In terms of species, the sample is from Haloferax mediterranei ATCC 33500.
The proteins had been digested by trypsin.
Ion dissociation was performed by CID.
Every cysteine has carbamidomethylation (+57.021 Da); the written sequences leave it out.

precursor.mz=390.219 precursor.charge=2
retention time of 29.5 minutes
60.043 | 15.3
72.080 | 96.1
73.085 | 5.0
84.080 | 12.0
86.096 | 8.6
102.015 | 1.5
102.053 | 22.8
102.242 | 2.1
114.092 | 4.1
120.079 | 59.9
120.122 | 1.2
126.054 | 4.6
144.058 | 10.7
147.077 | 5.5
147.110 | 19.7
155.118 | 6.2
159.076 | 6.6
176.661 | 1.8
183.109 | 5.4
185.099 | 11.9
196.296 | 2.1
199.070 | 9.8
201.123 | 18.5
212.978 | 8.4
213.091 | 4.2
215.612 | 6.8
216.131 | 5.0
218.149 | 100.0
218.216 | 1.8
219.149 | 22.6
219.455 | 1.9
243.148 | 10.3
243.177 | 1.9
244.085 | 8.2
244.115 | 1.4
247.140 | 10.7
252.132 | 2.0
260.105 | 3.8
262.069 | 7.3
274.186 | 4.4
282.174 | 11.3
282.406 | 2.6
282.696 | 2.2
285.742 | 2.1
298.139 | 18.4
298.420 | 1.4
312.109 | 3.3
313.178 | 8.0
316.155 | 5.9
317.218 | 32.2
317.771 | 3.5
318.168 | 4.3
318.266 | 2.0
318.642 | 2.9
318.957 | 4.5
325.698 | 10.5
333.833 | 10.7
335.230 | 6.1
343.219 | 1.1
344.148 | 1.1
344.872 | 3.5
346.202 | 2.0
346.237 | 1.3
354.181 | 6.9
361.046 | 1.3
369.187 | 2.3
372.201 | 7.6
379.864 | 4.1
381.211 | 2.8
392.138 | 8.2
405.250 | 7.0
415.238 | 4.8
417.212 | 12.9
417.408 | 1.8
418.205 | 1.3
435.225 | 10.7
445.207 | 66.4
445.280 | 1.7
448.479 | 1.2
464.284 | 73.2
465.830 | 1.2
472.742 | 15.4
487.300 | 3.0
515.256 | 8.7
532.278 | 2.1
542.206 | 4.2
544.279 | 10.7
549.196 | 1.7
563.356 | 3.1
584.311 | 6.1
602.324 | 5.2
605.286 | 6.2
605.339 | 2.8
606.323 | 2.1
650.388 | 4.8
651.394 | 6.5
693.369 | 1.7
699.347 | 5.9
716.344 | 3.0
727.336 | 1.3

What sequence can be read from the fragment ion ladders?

Precursor at m/z 390.219 and 2+, hence neutral mass 778.423 Da.

y series, reading in from the C-terminus, initial value water plus a proton (19.018):
y1 147.110: +128.092 = K
y2 218.149: +71.039 = A
y3 317.218: +99.069 = V
y4 464.284: +147.066 = F
y5 563.356: +99.072 = V
y6 650.388: +87.032 = S
Gap between the last y ion and the whole peptide (MH+): 129.04 = E

This spectrum was matched to ESVFVAK, which has a computed mass of 778.423 Da.

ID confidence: 99%
Peak assignments:
218.15	y2
72.08	imm. V
464.28	y4
445.21	b4-H2O
120.08	imm. F
317.22	y3
147.11	y1
201.12	y2-NH3
298.14	b3-H2O
84.08	imm. K-NH3
544.28	b5-H2O
325.70	y6++
199.07	b2-H2O
316.16	b3
73.09	imm. V isotope
650.39	y6
563.36	y5
381.21	prec-H2O++